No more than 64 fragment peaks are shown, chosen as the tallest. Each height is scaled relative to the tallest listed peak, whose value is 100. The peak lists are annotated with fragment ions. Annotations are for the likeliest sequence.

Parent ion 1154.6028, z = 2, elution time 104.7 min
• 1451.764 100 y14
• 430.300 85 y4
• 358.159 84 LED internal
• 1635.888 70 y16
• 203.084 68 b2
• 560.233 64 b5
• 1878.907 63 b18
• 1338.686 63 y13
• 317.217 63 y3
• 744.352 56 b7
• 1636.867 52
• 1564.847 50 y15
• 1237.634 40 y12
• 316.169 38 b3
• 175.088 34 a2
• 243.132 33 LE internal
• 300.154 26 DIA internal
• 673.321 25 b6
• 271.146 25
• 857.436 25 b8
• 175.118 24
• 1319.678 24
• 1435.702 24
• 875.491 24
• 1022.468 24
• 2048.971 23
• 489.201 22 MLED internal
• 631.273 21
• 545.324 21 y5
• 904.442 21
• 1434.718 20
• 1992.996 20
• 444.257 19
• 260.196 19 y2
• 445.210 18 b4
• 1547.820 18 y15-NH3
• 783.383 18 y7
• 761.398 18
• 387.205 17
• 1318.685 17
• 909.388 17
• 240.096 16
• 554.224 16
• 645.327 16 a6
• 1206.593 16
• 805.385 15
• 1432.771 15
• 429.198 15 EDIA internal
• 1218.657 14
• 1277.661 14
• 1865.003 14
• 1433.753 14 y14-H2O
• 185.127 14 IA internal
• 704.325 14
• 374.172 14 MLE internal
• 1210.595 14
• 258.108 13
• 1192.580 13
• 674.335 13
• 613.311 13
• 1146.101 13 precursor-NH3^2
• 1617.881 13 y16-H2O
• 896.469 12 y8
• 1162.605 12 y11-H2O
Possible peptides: {"AMLEDIAILTGGQVISEDLGIK, carrying a sodium ion in place of a proton (+21.982 Da) at an undetermined site": "probable"}
Protein's organism: Nitrospira moscoviensis; Observed mass: 2307.191 Da

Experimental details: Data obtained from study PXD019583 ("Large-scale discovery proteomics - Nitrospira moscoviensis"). The biological source of the sample is Nitrospira moscoviensis. enzyme=trypsin. Instrument | Q Exactive.